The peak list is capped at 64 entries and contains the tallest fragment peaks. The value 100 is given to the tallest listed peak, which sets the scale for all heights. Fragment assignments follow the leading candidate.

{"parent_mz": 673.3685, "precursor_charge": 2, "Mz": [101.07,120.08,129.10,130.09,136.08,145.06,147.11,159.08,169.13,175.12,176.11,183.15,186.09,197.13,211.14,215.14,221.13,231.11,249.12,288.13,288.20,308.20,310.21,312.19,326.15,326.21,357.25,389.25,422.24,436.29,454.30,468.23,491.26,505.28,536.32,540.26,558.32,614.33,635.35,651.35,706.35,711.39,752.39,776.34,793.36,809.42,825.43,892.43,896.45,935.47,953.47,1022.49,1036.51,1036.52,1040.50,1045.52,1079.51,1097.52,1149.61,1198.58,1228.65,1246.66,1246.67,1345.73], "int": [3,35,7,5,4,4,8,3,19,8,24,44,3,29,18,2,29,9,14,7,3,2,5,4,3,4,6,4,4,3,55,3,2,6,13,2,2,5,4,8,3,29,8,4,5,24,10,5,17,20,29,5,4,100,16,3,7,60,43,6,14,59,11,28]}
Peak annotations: 147.11 = y1, 357.25 = y3, 454.30 = y4, 614.33 = y5, 711.39 = y6, 825.43 = y7, 1036.52 = y9, 1149.61 = y10, 1246.66 = y11, 197.13 = b2, 310.21 = b3, 635.35 = b6, 892.43 = b8, 129.10 = y1-H2O, 130.09 = y1-NH3, 436.29 = y4-H2O, 1228.65 = y11-H2O, 169.13 = a2, 1345.73 = p, 183.15 = internal-PI-CO, 211.14 = internal-PI, 308.20 = internal-PPL, 326.15 = internal-T[-18.0106]QN, 101.07 = imm(Q)
Assignment: VPIT[-18.0106]QNPC[+57.0215]PPLK
Confidence in the match: moderate
Observed mass: 1344.722 Da

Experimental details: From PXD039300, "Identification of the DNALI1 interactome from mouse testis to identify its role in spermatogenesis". Derived from Mus musculus. Experimental condition: material: testis; genotype: wild type; treatment: anti-DNALI1 immunoprecipitation; extract: anti-DNALI1 immunoprecipitate; method: Orbitrap Fusion HCD DDA. The proteins were cleaved with trypsin. These are deconvoluted peaks, so an ion of higher charge, the precursor included, can appear at its 1+ m/z.